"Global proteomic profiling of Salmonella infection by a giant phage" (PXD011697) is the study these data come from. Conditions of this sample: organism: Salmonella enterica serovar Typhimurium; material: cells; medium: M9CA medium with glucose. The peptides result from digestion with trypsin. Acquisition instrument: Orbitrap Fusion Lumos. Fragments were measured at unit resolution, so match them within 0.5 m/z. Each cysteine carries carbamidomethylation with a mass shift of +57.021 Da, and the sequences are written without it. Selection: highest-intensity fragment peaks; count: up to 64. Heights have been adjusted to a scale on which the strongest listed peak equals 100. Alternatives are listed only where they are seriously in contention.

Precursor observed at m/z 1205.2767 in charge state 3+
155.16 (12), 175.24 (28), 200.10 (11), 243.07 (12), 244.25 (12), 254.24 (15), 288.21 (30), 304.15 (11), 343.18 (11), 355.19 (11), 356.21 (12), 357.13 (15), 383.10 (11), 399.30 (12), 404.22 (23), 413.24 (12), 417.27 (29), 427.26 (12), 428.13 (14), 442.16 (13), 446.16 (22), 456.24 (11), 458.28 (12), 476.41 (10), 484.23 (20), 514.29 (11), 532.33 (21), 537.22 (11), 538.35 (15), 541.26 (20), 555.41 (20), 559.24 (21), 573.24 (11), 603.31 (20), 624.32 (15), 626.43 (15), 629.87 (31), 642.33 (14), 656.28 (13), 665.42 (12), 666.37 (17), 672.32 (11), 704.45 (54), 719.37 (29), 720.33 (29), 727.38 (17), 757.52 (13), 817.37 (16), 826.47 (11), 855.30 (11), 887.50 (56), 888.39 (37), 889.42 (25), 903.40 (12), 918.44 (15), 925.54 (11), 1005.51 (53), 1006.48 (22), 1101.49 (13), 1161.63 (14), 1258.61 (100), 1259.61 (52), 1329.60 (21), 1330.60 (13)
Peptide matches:
- TDSAALTNEDTIVVTAAQQNLQAPGVSTITADEIR, 99%
PTMs: none; Chemical formula: C151H253N43O59; Mass error: -1.0 ppm; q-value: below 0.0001
Annotated peaks:
155.16 12 unassigned
175.24 28 y1
200.10 11 unassigned
243.07 12 unassigned
244.25 12 unassigned
254.24 15 unassigned
288.21 30 y2
304.15 11 b3
343.18 11 unassigned
355.19 11 unassigned
356.21 12 unassigned
357.13 15 b4-H2O
383.10 11 unassigned
399.30 12 unassigned
404.22 23 unassigned
413.24 12 unassigned
417.27 29 y3
427.26 12 unassigned
428.13 14 b5-H2O
442.16 13 unassigned
446.16 22 b5
456.24 11 unassigned
458.28 12 unassigned
476.41 10 unassigned
484.23 20 unassigned
514.29 11 y4-H2O
532.33 21 y4
537.22 11 unassigned
538.35 15 unassigned
541.26 20 b6-H2O
555.41 20 unassigned
559.24 21 b6
573.24 11 unassigned
603.31 20 y5
624.32 15 unassigned
626.43 15 unassigned
629.87 31 y12²⁺
642.33 14 b7-H2O
656.28 13 unassigned
665.42 12 y13²⁺
666.37 17 unassigned
672.32 11 unassigned
704.45 54 y6
719.37 29 unassigned
720.33 29 unassigned
727.38 17 unassigned
757.52 13 unassigned
817.37 16 y7
826.47 11 unassigned
855.30 11 unassigned
887.50 56 unassigned
888.39 37 unassigned
889.42 25 unassigned
903.40 12 b9
918.44 15 y8
925.54 11 unassigned
1005.51 53 y9
1006.48 22 unassigned
1101.49 13 b11-H2O
1161.63 14 y11
1258.61 100 y12
1259.61 52 y12 13C
1329.60 21 y13
1330.60 13 y13 13C